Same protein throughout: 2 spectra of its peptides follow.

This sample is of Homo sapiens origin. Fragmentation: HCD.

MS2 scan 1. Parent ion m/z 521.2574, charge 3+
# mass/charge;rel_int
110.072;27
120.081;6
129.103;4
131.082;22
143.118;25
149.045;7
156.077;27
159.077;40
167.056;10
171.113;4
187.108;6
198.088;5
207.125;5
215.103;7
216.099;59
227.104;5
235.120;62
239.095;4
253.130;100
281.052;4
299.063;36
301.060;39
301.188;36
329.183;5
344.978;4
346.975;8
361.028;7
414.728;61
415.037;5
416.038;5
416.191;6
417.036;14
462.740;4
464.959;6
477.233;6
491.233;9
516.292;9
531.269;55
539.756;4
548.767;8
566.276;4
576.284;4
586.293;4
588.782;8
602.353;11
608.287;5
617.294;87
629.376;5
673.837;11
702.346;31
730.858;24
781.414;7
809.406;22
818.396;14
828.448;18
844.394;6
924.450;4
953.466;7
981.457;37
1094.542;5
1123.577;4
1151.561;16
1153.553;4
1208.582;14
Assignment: TGGIGDSRPPSFHPH, very high, 99%
Interpreted peaks: {"110.072": "imm(H)", "120.081": "imm(F)", "131.082": "a2", "143.118": "GI-28 internal", "156.077": "y1", "159.077": "b2", "171.113": "GI internal", "198.088": "b3-18", "216.099": "b3", "235.120": "y2-18", "253.130": "y2", "301.188": "a4", "329.183": "b4", "416.191": "GDSR internal", "531.269": "y9(2+)", "566.276": "PPSFH internal", "588.782": "y10(2+)", "608.287": "y11-18(2+)", "617.294": "y11(2+)", "673.837": "y12(2+)", "702.346": "y13(2+)", "730.858": "y14(2+)", "818.396": "y7"}

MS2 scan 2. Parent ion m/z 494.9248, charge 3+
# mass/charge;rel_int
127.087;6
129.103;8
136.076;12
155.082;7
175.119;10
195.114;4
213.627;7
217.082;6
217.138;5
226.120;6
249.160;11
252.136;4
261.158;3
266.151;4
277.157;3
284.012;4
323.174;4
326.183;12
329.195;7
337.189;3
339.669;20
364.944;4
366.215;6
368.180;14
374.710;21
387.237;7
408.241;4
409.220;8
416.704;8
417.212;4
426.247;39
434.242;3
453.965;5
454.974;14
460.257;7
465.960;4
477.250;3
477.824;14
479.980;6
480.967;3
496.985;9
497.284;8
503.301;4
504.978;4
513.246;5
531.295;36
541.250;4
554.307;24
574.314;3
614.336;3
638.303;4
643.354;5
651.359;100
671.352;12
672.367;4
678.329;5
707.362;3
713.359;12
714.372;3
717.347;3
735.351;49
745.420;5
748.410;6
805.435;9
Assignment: PPPPAAM(ox)GPPGAPPGR, very high, 99%
Interpreted peaks: {"127.087": "GP-28 internal", "155.082": "GP internal", "175.119": "y1", "195.114": "b2", "213.627": "y4(2+)", "226.120": "PGA internal", "252.136": "GPP internal", "266.151": "PPA internal", "323.174": "PPGA internal", "326.183": "y7(2+)", "329.195": "y3", "337.189": "PPAA internal", "374.710": "y8(2+)", "409.220": "y4-17", "426.247": "y4", "434.242": "PPPAA internal", "460.257": "b5", "477.250": "PGAPPG internal", "497.284": "y5", "503.301": "a6", "531.295": "b6", "541.250": "PPAAM(ox)G internal", "554.307": "y6", "614.336": "b7-64", "651.359": "y7", "671.352": "b8-64", "678.329": "b7", "707.362": "a8", "717.347": "b8-18", "735.351": "b8", "748.410": "y8", "805.435": "y9"}

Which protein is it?
Segment polarity protein dishevelled homolog DVL-3 (DVL3, Q92997).

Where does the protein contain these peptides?
TGGIGDSRPPSFHPH (106-120), PPPPAAMGPPGAPPGR (670-685).

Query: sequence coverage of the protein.
4% of the sequence (31 out of 716 residues).